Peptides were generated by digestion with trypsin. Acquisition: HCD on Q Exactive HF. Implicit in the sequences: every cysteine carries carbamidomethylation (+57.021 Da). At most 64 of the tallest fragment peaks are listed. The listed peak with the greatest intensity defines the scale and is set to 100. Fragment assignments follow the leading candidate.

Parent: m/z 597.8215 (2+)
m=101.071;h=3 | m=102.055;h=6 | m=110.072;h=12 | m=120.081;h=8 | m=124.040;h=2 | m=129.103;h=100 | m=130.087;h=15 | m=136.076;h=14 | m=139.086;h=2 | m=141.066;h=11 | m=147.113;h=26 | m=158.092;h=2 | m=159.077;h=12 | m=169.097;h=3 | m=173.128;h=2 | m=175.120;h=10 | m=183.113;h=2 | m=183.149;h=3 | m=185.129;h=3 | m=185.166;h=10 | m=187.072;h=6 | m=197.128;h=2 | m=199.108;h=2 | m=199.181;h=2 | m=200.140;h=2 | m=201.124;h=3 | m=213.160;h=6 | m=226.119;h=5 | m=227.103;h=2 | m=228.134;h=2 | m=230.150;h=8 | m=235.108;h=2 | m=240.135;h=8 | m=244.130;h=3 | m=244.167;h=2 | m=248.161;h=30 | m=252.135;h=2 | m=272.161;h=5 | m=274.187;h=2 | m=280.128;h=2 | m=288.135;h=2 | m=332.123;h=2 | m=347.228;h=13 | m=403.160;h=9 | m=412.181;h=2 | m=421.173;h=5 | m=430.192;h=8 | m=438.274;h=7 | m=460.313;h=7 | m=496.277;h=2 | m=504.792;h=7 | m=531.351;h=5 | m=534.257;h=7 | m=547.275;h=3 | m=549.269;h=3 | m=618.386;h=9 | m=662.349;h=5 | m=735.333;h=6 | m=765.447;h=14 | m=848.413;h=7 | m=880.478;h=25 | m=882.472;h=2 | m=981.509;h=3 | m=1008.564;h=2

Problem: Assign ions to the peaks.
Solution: 147.113 y1 +K, 248.161 y2 +T, 347.228 y3 +V, 460.313 y4 +L, 531.351 y5 +A, 618.386 y6 +S, 765.447 y7 +F, 880.478 y8 +D, 1008.564 y9 +K, 504.792 y9(2+), 187.072 b2 +GE, 430.192 b4 +KD, 735.333 b7 +FSA, 848.413 b8 +L, 129.103 y1-H2O, 130.087 y1-NH3, 230.150 y2-H2O, 496.277 y9-NH3(2+), 412.181 b4-H2O, 280.128 b5-H2O(2+), 159.077 a2, 173.128 int VT-CO, 183.113 int VT-H2O, 185.129 int AL, 185.166 int LV-CO, 201.124 int VT, 213.160 int LV, 235.108 int FS, 244.130 int KD, 272.161 int SAL, 421.173 int DFSA, 102.055 imm E, 120.081 imm F

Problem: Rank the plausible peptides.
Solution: GEKDFSALVTK, very strong, 99%

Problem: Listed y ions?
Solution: y1, y2, y3, y4, y5, y6, y7, y8 and y9.

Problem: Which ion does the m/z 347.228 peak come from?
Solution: You are looking at y3 at m/z 347.228, which corresponds to the last 3 residues (VTK), charge 1+.

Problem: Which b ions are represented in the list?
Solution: b2, b4, b7 and b8.

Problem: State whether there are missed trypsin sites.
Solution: 1 in total, after K3.